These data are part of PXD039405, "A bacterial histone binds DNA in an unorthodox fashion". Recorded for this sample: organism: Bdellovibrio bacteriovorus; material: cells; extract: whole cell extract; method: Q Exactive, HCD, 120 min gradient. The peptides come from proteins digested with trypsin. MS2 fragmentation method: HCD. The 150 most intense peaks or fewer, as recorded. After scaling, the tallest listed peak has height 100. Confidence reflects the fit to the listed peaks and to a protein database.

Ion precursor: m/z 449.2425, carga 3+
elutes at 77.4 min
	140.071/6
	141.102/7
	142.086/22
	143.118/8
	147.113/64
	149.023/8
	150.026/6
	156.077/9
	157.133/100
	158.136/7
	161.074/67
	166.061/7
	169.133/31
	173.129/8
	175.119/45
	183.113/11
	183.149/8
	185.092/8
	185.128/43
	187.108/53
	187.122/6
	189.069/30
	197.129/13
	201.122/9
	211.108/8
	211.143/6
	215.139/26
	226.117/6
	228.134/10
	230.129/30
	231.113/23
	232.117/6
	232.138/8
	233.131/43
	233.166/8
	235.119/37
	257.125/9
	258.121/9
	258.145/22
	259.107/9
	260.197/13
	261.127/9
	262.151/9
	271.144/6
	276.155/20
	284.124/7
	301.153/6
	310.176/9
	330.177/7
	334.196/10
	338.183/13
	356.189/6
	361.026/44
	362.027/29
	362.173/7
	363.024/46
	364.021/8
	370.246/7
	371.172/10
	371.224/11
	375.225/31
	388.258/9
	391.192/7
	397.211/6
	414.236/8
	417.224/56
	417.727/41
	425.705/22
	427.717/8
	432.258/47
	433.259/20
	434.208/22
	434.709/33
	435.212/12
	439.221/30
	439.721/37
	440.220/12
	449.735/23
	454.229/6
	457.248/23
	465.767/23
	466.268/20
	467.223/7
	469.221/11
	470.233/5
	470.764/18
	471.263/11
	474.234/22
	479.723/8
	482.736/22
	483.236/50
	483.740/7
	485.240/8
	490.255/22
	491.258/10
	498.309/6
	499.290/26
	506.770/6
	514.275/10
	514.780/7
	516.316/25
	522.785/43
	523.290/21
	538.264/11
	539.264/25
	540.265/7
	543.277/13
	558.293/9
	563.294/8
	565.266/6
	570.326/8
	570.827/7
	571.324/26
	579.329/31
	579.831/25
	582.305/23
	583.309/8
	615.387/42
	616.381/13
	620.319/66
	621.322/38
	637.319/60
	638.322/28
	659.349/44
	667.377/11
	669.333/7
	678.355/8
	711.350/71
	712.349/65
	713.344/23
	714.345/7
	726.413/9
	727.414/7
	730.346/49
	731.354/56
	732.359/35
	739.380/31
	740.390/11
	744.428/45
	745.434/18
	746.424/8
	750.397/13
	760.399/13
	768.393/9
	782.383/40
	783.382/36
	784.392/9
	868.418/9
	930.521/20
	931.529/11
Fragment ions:
y1 +K	147.113
y2 +L	260.197
y3 +Q	388.258
y4 +Q	516.316
y5 +V	615.387
y6 +E	744.428
y7 +K[+58.0055]	930.521
y7(2+)	465.767
y8(2+) +N	522.785
y9(2+) +L	579.329
b2 +GM	189.069
b6	731.354
y3-H2O	370.246
y3-NH3	371.224
y4-NH3	499.290
y6-H2O	726.413
y7-NH3(2+)	457.248
y8-NH3(2+)	514.275
y9-H2O(2+)	570.326
a2	161.074
LNK[+58.0055] internal	414.236
LNK[+58.0055]E internal	543.277
y7(2+) iso1	466.268
y8-NH3(2+) iso1	514.780
y8(2+) iso1	523.290
y9-H2O(2+) iso1	570.827
y9(2+) iso1	579.831
y6-H2O iso1	727.414
b6 iso1	732.359
y6 iso1	745.434
y7 iso1	931.529
Candidates:
#1 GMLNK[+58.0055]EVQQLK, 75%
Precursor neutral mass: 1344.706 Da